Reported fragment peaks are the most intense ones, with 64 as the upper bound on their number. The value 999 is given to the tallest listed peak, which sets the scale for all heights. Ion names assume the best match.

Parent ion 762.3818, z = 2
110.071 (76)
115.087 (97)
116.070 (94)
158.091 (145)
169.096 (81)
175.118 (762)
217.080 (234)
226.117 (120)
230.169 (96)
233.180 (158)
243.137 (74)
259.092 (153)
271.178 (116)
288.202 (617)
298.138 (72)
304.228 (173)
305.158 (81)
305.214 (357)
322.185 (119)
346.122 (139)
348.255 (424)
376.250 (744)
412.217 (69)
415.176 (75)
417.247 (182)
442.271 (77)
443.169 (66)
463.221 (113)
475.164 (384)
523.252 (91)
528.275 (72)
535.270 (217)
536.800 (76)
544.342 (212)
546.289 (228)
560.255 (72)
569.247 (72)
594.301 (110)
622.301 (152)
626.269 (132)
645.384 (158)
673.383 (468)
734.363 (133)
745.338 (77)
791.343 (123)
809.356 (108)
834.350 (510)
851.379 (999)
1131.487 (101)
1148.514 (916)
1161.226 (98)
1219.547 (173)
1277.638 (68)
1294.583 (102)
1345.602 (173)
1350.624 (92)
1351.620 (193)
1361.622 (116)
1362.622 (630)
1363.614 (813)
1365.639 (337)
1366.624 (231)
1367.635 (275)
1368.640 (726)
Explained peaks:
m/z 175.118: y1
m/z 322.185: y2
m/z 569.247: y4
m/z 626.269: y5
m/z 851.379: y7
m/z 1148.514: y10
m/z 376.250: b1
m/z 544.342: b3
m/z 673.383: b4
m/z 158.091: y1-17
m/z 305.158: y2-17
m/z 834.350: y7-17
m/z 1131.487: y10-17
m/z 348.255: a1
m/z 645.384: a4
m/z 298.138: int(PAE)
m/z 443.169: int(PQGC(+57.02))
m/z 523.252: int(PAEPQ)
m/z 305.214: intact tag
Putative peptide: (+304.21)-APAEPQGC(+57.02)SFR 99%
Modifications: a TMTpro tag on the N-terminus and carbamidomethylation on C8; Chemical formula: C59[13C]7H103N17[15N]2O20S; Explained intensity: 43%; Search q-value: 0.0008; Source protein: Centrosomal protein of 170 kDa protein B (CEP170B, Q9Y4F5); Protein positions: 210-220; Species: Homo sapiens; Observed mass: 1522.749 Da; Order not fixed by the main ion series: P2-A3, P5-Q6, C8-S9

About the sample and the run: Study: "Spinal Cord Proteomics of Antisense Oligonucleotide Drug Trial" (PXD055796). The sample was sourced from Homo sapiens. Protease for the digest: trypsin. Note that the data were acquired on Orbitrap Astral with HCD fragmentation.